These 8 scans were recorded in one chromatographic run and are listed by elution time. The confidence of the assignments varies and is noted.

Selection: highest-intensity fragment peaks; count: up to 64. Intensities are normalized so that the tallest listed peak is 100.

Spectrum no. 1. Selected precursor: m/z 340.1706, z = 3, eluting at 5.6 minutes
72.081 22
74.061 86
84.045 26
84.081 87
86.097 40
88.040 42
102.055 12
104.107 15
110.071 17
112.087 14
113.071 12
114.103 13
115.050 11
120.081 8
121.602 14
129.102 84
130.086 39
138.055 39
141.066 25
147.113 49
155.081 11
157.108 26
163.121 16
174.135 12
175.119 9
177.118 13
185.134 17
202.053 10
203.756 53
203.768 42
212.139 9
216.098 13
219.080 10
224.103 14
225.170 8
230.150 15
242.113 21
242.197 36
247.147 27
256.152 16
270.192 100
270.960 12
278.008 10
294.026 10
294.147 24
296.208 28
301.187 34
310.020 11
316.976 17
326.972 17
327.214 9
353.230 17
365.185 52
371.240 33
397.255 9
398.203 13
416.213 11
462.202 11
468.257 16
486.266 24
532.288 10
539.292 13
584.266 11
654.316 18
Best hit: RLTDAD(-h2o)AM(ox)K
Estimated confidence: weak, 40%
Runners-up: RLTD(-h2o)ADAM(ox)K [very weak, 35%]; RLT(-h2o)DADAM(ox)K [very weak, 15%]
Too few site-determining ions to place the modification firmly.
Protein: ATP synthase F(1) complex subunit alpha, mitochondrial (Atp5f1a, Q03265)
Residues: 262-270
Species: Mus musculus
Peak annotations under the best match: 147.11: y1 +K | 74.06: y1^2 | 294.15: y2 +M(ox) | 365.19: y3 +A | 462.20: y4 +D(-h2o) | 270.19: b2 +RL | 371.24: b3 +T | 486.27: b4 +D | 654.32: b6 +AD(-h2o) | 129.10: y1-H2O | 130.09: y1-NH3 | 230.15: y2-CH4SO | 301.19: y3-CH4SO | 398.20: y4-CH4SO | 584.27: y6-CH4SO | 353.23: b3-H2O | 177.12: b3-H2O^2 | 468.26: b4-H2O | 539.29: b5-H2O | 242.20: a2 | 84.08: imm. K-NH3 | 86.10: imm. L/I | 88.04: imm. D | 112.09: imm. R-NH3

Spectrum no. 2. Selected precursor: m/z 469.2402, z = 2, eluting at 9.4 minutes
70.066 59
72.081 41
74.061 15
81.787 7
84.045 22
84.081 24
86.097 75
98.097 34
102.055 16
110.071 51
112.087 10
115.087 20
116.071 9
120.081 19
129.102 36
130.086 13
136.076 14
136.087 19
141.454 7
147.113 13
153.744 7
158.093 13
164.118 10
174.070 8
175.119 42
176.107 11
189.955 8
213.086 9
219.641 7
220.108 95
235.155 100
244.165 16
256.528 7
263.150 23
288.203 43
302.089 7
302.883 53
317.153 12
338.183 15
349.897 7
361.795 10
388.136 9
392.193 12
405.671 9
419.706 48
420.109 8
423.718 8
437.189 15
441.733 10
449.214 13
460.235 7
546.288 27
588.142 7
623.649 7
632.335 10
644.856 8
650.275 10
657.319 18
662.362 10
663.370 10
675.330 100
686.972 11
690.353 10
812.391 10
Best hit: (+26)-VHEEEIR
Estimated confidence: moderate, 70%
Runners-up: something else [very weak, 30%]
Peak annotations: 175.12: y1 +R | 288.20: y2 +I | 546.29: y4 +EE | 675.33: y5 +E | 812.39: y6 +H | 263.15: b2 +(+26)-VH | 392.19: b3 +E | 650.28: b5 +EE | 158.09: y1-NH3 | 657.32: y5-H2O | 98.10: a1 | 235.16: a2 | 460.24: p-H2O^2 | 388.14: internal-EEE | 72.08: imm. V | 84.05: imm. E-H2O | 86.10: imm. L/I | 102.06: imm. E | 110.07: imm. H | 112.09: imm. R-NH3

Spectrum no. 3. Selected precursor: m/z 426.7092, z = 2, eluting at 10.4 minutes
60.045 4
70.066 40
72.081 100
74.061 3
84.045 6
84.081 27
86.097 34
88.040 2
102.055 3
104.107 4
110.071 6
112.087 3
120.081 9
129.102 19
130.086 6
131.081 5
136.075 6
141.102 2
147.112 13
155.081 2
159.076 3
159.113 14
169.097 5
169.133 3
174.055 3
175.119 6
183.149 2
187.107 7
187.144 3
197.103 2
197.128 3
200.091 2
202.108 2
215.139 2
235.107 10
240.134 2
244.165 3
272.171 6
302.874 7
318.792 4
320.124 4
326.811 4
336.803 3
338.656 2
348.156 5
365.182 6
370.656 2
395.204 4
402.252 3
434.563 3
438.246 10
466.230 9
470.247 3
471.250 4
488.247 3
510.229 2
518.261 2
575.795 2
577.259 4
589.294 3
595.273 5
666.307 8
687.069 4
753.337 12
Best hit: VSAETW(diox)K
Estimated confidence: strong, 90%
Modifications: dioxidation on W6
Peak annotations: 147.11: y1 +K | 365.18: y2 +W(diox) | 466.23: y3 +T | 595.27: y4 +E | 666.31: y5 +A | 753.34: y6 +S | 187.11: b2 +VS | 129.10: y1-H2O | 130.09: y1-NH3 | 348.16: y2-NH3 | 577.26: y4-H2O | 169.10: b2-H2O | 240.13: b3-H2O | 159.11: a2 | 60.05: imm. S | 72.08: imm. V | 74.06: imm. T | 84.05: imm. E-H2O | 84.08: imm. K-NH3 | 102.06: imm. E

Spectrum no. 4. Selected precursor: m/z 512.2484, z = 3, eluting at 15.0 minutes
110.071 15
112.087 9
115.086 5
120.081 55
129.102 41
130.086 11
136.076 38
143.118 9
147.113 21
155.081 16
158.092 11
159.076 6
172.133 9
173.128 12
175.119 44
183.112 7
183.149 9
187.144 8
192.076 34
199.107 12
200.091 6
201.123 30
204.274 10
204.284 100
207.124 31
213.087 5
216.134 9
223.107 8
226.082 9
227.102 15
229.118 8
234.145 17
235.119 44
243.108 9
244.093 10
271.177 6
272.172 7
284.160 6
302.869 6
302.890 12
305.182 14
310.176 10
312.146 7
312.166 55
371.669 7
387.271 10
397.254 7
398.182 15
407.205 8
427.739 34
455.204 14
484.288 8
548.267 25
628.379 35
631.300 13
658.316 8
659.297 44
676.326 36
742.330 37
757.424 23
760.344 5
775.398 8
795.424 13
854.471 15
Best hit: (+26)-AHYGGFTVQNEASK
Estimated confidence: strong, 85%
Runners-up: something else [very weak, 15%]
Modifications: an acetaldehyde adduct on the N-terminus
Protein: Fibrinogen beta chain (Fgb, Q8K0E8)
Residues: 344-357
Species: Mus musculus
Peak annotations: 147.11: y1 +K | 234.15: y2 +S | 305.18: y3 +A | 548.27: y5 +NE | 676.33: y6 +Q | 775.40: y7 +V | 235.12: b2 +(+26)-AH | 398.18: b3 +Y | 455.20: b4 +G | 659.30: b6 +GF | 760.34: b7 +T | 129.10: y1-H2O | 130.09: y1-NH3 | 216.13: y2-H2O | 658.32: y6-H2O | 742.33: b7-H2O | 371.67: b7-H2O^2 | 207.12: a2 | 631.30: a6 | 110.07: imm. H | 120.08: imm. F | 136.08: imm. Y

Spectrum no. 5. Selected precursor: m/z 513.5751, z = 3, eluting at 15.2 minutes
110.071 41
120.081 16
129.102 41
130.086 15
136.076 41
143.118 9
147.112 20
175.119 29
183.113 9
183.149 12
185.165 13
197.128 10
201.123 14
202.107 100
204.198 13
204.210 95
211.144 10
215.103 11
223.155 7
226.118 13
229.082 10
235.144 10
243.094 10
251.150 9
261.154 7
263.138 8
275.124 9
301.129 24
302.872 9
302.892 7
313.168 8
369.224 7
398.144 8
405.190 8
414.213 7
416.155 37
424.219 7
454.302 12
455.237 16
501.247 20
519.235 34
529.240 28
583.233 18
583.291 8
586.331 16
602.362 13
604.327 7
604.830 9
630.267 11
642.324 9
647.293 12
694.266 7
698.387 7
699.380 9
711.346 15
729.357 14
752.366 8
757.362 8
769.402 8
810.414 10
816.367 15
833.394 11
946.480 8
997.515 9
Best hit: LDYHISVQNM(diox)MR
Estimated confidence: very weak, 20%
Runners-up: LDYHISVQNMM(diox)R [very weak, 15%]; something else [moderate, 65%]
Too few site-determining ions to place the modification firmly.
Peak annotations under the best match: 175.12: y1 +R | 583.23: y4 +NM(diox)M | 529.24: b4 | 642.32: b5 +I | 729.36: b6 +S | 694.27: y5-NH3 | 647.29: y10-NH3^2 | 711.35: b6-H2O | 810.41: b7-H2O | 201.12: a2 | 501.25: a4 | 414.21: internal-YHI | 416.16: internal-DYH | 110.07: imm. H | 136.08: imm. Y

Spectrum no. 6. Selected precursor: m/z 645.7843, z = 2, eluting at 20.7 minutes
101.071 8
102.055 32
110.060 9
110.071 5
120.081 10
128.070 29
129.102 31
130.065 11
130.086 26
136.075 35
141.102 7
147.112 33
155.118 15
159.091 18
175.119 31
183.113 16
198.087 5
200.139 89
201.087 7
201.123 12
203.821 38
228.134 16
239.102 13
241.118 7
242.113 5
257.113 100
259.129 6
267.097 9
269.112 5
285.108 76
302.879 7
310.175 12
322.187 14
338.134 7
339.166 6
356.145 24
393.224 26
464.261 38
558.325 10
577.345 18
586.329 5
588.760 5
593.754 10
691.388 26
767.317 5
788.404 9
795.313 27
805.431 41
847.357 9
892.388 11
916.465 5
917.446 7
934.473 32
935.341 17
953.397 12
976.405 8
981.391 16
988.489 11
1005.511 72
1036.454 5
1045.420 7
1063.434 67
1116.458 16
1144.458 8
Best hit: NISEAEEWYK and a sodium ion in place of a proton (+21.982 Da), position not fixed by the fragments
Estimated confidence: strong, 90%
Protein: Desmin (Des, P31001)
Residues: 287-296
Species: Mus musculus
Peak annotations: 147.11: y1 +K | 310.18: y2 +Y | 847.36: y6 | 976.41: y7 +E | 1063.43: y8 +S | 588.76: y9^2 +I | 228.13: b2 +NI | 795.31: b7 | 981.39: b8 +W | 1144.46: b9 +Y | 129.10: y1-H2O | 130.09: y1-NH3 | 1045.42: y8-H2O | 200.14: a2 | 767.32: a7 | 953.40: a8 | 1116.46: a9 | 102.06: imm. E | 136.08: imm. Y | 159.09: imm. W

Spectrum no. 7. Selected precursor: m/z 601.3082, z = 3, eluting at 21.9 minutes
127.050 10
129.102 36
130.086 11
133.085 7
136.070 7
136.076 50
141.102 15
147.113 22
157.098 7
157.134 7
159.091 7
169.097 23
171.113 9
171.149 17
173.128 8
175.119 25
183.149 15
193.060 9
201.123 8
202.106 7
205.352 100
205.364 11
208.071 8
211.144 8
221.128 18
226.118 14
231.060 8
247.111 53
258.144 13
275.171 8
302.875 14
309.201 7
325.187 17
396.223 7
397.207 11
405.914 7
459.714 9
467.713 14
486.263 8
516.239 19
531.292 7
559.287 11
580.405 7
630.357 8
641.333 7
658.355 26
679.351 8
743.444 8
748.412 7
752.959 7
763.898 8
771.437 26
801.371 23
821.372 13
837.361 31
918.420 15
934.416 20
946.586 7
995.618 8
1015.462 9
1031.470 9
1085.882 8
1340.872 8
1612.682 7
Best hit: APQVYVLPPPAEEM(diox)TK
Estimated confidence: moderate, 80%
Runners-up: something else [very weak, 20%]
Peak annotations: 147.11: y1 +K | 837.36: y7 | 934.42: y8 +P | 467.71: y8^2 | 1031.47: y9 +P | 516.24: y9^2 | 169.10: b2 +AP | 396.22: b4 +QV | 559.29: b5 +Y | 658.36: b6 +V | 771.44: b7 +L | 129.10: y1-H2O | 130.09: y1-NH3 | 641.33: b6-NH3 | 141.10: a2 | 531.29: a5 | 630.36: a6 | 743.44: a7 | 325.19: internal-PQV | 136.08: imm. Y

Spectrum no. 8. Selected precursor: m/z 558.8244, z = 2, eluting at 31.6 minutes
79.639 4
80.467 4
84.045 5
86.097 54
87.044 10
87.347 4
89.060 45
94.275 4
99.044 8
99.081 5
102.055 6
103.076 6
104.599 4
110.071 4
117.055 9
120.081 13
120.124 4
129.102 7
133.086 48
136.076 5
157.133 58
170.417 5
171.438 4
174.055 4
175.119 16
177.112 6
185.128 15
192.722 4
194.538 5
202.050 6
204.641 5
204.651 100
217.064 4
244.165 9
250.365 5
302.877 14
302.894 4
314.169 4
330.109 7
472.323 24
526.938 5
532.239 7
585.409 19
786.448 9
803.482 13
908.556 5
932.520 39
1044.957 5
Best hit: ALEW(diox)LALIR
Estimated confidence: strong, 90%
Modifications: dioxidation on W4
Protein: IgG1 heavy chain VDJ region (Ighv7-3, X5J537)
Residues: 36-44
Species: Mus musculus
Peak annotations: 175.12: y1 +R | 472.32: y4 +ALI | 585.41: y5 +L | 803.48: y6 +W(diox) | 932.52: y7 +E | 185.13: b2 +AL | 314.17: b3 +E | 532.24: b4 +W(diox) | 786.45: y6-NH3 | 157.13: a2 | 84.05: imm. E-H2O | 86.10: imm. L/I | 102.06: imm. E

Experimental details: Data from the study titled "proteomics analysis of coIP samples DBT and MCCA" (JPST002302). The sample was obtained from Mus musculus. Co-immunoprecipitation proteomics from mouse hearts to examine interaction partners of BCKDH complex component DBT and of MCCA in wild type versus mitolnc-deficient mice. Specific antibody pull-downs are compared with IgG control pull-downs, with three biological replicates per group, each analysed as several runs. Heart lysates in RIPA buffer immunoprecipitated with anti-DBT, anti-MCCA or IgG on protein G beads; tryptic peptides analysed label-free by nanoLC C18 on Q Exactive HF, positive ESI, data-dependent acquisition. Recorded for this sample: treatment: IgG control pull-down. Digested with trypsin. Fragmentation type: HCD.